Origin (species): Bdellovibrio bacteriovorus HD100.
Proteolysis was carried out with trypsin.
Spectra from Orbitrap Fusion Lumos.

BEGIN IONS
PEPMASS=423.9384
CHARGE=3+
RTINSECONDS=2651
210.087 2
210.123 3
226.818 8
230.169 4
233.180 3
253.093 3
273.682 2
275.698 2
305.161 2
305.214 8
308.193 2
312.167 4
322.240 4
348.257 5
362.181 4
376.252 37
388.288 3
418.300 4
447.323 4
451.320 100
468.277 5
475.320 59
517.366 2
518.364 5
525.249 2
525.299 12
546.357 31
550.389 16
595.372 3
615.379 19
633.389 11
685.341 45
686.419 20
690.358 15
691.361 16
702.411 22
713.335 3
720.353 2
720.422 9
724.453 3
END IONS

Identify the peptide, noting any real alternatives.
(tmtpro)-AVASSVK(tmtpro)
Chance of being right: 0.99
Could also be: none in contention

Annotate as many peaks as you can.
y2(2+) (275.698) | cleaved tag (305.214) | a1 (348.257) | b1 (376.252) | a2 (447.323) | y1 (451.320) | b2 (475.320) | a3 (518.364) | b3 (546.357) | y2 (550.389) | b4-H2O (615.379) | b4 (633.389) | b5-H2O (702.411) | b5 (720.422) | y4 (724.453)

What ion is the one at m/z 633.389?
The peak at m/z 633.389 is b4: the first 4 residues (AVAS), charge 1+.

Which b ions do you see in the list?
b1, b2, b3, b4 and b5.

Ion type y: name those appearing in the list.
y1, y2 and y4.